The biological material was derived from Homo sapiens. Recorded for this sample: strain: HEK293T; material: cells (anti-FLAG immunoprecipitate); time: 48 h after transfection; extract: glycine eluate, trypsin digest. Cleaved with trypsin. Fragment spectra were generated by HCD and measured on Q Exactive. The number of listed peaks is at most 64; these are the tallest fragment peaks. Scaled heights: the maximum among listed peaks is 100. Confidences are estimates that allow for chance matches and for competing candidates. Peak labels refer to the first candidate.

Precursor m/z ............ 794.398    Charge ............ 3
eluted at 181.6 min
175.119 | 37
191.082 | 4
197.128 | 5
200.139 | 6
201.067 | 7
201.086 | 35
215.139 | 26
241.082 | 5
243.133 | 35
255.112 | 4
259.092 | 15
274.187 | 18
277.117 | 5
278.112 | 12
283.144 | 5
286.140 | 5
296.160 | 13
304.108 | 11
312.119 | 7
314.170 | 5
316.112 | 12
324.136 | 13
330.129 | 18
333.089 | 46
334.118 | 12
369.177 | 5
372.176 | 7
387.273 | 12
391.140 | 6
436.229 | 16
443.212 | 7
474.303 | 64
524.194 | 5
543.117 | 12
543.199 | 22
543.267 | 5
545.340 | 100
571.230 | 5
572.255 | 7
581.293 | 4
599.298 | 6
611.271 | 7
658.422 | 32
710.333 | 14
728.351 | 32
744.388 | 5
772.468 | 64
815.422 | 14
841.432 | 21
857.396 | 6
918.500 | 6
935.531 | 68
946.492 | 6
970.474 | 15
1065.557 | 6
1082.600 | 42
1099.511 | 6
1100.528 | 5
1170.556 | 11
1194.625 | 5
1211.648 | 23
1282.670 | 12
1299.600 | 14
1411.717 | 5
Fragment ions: 175.12 is y1, 274.19 is y2, 387.27 is y3, 474.30 is y4, 545.34 is y5, 658.42 is y6, 772.47 is y7, 935.53 is y8, 1082.60 is y9, 1211.65 is y10, 1282.67 is y11, 1411.72 is y12, 243.13 is b2, 314.17 is b3, 443.21 is b4, 572.26 is b5, 728.35 is b7, 841.43 is b8, 970.47 is b9, 1099.51 is b10, 1170.56 is b11, 1299.60 is b12, 918.50 is y8-NH3, 1065.56 is y9-NH3, 1194.63 is y10-NH3, 296.16 is b3-H2O, 611.27 is b6-H2O, 710.33 is b7-H2O, 215.14 is a2, 201.09 is AE internal, 241.08 is EE-H2O internal, 259.09 is EE internal, 277.12 is EF internal, 278.11 is YN internal, 286.14 is EGV internal, 312.12 is AEE-H2O internal, 316.11 is EEG internal, 330.13 is AEE internal, 372.18 is LEE internal
Candidates: {"ELAEEGVLEEAEFYNIASLVR": "confident"}
Theoretical neutral mass: 2380.1798 Da
Share of listed intensity explained: 78%
Bond coverage: 18 of 20
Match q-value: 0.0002
Protein: BTB/POZ domain-containing protein KCTD2 (KCTD2, Q14681)
Protein positions: 145-165
Organism: Homo sapiens
Precursor neutral mass: 2380.172 Da